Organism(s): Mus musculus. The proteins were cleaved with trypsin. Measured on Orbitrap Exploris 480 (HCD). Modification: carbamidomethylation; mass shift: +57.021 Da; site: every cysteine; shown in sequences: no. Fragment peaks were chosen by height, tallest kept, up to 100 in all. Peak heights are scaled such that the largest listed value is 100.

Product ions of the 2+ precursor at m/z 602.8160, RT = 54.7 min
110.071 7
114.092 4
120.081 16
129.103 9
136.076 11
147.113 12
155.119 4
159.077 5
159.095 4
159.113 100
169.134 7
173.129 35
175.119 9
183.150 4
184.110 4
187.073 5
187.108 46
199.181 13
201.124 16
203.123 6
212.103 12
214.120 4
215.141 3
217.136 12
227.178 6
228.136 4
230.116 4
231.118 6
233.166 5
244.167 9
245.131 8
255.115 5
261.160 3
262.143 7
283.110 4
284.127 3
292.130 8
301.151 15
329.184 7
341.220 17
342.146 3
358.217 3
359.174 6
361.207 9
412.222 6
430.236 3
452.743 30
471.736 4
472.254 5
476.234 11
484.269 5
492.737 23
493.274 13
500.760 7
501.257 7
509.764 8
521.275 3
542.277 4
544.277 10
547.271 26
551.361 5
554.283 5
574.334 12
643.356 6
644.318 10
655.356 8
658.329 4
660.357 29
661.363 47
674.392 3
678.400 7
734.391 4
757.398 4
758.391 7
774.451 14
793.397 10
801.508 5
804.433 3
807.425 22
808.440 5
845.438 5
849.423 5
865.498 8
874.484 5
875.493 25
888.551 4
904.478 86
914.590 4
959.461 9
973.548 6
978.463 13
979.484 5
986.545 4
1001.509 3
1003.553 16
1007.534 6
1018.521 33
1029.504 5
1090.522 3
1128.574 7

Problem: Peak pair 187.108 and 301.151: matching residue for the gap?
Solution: Taking the difference yields 114.043, in agreement with asparagine (N), residue mass 114.043.

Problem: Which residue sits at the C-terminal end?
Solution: The residue is lysine (K).

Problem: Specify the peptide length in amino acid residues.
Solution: A total of 11 residues.

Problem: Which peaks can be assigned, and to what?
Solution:
* 120.081 = immonium F
* 129.103 = y1-H2O
* 147.113 = y1
* 159.077 = AD-CO internal
* 159.113 = a2
* 184.110 = NP-CO internal
* 187.073 = AD internal
* 187.108 = b2
* 212.103 = NP internal
* 214.120 = VN internal
* 233.166 = FL-CO internal
* 261.160 = FL internal
* 262.143 = y2
* 284.127 = b3-NH3
* 301.151 = b3
* 359.174 = NPF internal
* 361.207 = y3
* 452.743 = y8^2
* 472.254 = NPFL internal
* 476.234 = y4
* 500.760 = y9-H2O^2
* 501.257 = y9-H2O^2 isotope
* 509.764 = y9^2
* 544.277 = PFLAD internal
* 547.271 = y5
* 660.357 = y6
* 807.425 = y7
* 904.478 = y8
* 1018.521 = y9

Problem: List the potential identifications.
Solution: SVNPFLADVDK [almost certain, 99%]

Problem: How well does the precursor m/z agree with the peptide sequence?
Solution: Referenced to the computed m/z of 602.8141, the error is +3.2 ppm.